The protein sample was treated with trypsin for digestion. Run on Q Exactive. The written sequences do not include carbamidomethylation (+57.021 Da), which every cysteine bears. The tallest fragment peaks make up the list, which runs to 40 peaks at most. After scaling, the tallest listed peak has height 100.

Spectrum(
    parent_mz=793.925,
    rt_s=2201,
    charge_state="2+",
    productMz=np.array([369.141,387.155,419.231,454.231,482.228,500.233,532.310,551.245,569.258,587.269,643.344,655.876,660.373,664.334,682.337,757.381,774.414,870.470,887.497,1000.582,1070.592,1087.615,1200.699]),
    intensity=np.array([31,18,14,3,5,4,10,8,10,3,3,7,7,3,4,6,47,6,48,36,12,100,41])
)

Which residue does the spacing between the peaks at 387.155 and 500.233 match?
A difference of 113.078 is observed; it matches leucine or isoleucine (L/I), residue mass 113.084.

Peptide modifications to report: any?
Modifications to report: none.

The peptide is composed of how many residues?
14 residues.

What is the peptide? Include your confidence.
* EEQLSLINQLNSAK, probability 0.99

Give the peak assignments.
369.141 is b3-H2O | 387.155 is b3 | 482.228 is b4-H2O | 500.233 is b4 | 532.310 is y5 | 569.258 is b5-H2O | 587.269 is b5 | 643.344 is y6-NH3 | 655.876 is y12-H2O++ | 660.373 is y6 | 682.337 is b6-H2O | 757.381 is y7-NH3 | 774.414 is y7 | 870.470 is y8-NH3 | 887.497 is y8 | 1000.582 is y9 | 1070.592 is y10-NH3 | 1087.615 is y10 | 1200.699 is y11

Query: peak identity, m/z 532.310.
m/z 532.310 = y5; the last 5 residues (LNSAK), charge 1+.

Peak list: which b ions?
b3, b4 and b5.

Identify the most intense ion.
m/z 1087.615 is assigned as y10, that is, the last 10 residues (SLINQLNSAK), charge 1+.